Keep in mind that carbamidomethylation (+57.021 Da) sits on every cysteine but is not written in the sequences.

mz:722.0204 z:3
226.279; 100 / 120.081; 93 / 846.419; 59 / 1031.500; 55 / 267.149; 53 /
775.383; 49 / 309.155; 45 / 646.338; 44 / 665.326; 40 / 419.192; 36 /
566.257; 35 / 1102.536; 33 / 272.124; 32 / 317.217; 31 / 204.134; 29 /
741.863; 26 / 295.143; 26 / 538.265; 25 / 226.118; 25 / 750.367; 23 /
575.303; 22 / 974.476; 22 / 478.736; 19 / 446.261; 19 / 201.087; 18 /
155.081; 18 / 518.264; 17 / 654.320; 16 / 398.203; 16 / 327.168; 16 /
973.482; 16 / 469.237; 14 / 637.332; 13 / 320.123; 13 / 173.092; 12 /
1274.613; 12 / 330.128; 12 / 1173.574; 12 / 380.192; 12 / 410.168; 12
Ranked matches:
1. FFDGVVPGATAAGQAEAEELGK: 99%
Mods: none
Chemical formula: C96H146N24O33
Theoretical neutral mass: 2163.0484 Da
Backbone bonds with an ion: 16 of 21
Precursor neutral mass: 2163.039 Da
Peak labels: 120.081 [imm F] | 846.419 [y8] | 1031.500 [y10] | 267.149 [a2] | 775.383 [y7] | 646.338 [y6] | 665.326 [b6] | 419.192 [int. FDGV] | 566.257 [b5] | 1102.536 [y11] | 272.124 [int. DGV] | 317.217 [y3] | 204.134 [y2] | 741.863 [y16-17(2+)] | 295.143 [b2] | 538.265 [a5] | 226.118 [int. PGA] | 750.367 [y16(2+)] | 575.303 [y5] | 974.476 [y9] | 478.736 [y9-18(2+)] | 446.261 [y4] | 201.087 [int. AE] | 155.081 [int. PG] | 398.203 [int. PGATA] | 327.168 [int. PGAT] | 973.482 [b10-18] | 469.237 [int. PGATAA] | 637.332 [a6] | 320.123 [int. FDG] | 173.092 [int. AT] | 1274.613 [y13] | 330.128 [int. EAE] | 1173.574 [y12] | 410.168 [b3]

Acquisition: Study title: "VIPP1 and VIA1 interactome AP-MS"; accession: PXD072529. Species listed for the study: Synechocystis sp. PCC 6803 and Chlamydomonas reinhardtii. The sample: extract: co-immunoprecipitation eluate, in-gel trypsin digest. The enzyme used for digestion was trypsin. Acquired with HCD fragmentation.